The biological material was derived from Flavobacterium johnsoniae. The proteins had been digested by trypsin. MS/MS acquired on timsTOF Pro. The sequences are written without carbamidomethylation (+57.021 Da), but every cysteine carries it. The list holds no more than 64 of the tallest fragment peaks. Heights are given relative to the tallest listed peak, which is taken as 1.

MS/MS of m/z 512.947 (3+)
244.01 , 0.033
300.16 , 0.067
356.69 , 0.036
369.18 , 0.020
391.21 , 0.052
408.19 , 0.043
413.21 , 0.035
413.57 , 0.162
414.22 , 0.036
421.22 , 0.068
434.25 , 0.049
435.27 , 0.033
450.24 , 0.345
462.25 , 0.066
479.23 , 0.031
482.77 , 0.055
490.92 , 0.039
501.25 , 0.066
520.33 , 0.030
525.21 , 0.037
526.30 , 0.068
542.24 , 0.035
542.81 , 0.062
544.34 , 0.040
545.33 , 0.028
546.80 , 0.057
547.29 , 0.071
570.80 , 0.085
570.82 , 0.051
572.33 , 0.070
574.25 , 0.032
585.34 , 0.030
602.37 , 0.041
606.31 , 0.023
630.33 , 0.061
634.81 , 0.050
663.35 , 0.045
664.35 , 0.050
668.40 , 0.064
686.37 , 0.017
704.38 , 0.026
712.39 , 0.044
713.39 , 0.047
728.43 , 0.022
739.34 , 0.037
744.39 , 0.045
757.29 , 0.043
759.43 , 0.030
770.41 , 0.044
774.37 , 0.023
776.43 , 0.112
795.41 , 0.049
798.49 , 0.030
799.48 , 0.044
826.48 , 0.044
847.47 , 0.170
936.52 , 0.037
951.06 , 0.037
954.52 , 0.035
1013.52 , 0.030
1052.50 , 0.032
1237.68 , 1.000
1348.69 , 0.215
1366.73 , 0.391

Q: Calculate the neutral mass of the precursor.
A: 1535.819 Da, the result of (m/z minus 1.00728) times 3.

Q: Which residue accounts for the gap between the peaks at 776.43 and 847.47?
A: The match is alanine (A): gap 71.04, residue mass 71.04.

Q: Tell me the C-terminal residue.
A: K, that is, lysine.

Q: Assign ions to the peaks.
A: 300.16 -> b3, 391.21 -> int(PGVH), 413.21 -> y3, 435.27 -> int(AIHI), 462.25 -> int(PGVHA), 526.30 -> y4, 570.82 -> y10^2+, 663.35 -> y5, 759.43 -> y6-NH3, 776.43 -> y6, 847.47 -> y7, 1237.68 -> y11, 1348.69 -> y12-H2O, 1366.73 -> y12

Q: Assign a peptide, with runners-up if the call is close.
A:
* GLEPGVHAIHIHEK (0.99)

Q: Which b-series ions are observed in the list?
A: b3.

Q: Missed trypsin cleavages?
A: No, none.